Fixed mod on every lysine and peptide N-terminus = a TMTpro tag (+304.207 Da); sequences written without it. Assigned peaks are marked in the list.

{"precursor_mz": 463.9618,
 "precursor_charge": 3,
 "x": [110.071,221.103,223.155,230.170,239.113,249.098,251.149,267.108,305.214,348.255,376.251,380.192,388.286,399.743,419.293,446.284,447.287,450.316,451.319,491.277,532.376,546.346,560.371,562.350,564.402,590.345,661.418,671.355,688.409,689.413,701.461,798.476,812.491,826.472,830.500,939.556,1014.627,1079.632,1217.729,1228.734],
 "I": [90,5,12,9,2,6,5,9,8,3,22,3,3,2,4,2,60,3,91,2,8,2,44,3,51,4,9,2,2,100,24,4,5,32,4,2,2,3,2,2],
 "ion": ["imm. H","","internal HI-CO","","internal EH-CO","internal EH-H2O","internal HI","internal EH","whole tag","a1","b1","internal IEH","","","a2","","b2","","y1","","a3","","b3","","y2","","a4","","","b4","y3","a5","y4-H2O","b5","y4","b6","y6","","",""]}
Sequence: AAIEHIK, near certain
Chemical formula: C51[13C]14H110N12[15N]4O16; Precursor error: -0.1 ppm; Intensity explained: 93%; Organism: Mus musculus; Neutral mass: 1388.864 Da

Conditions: The sample under study is from Mus musculus. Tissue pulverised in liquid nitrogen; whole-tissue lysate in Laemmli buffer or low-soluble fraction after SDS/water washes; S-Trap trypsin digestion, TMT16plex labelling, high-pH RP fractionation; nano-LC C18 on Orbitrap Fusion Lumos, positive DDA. Recorded for this sample: strain: C57BL/6J; genotype: wild type; mixed in run: ages 6, 15, 24 and 30 months. Proteins were digested with trypsin. Instrument for these spectra: Orbitrap Fusion Lumos.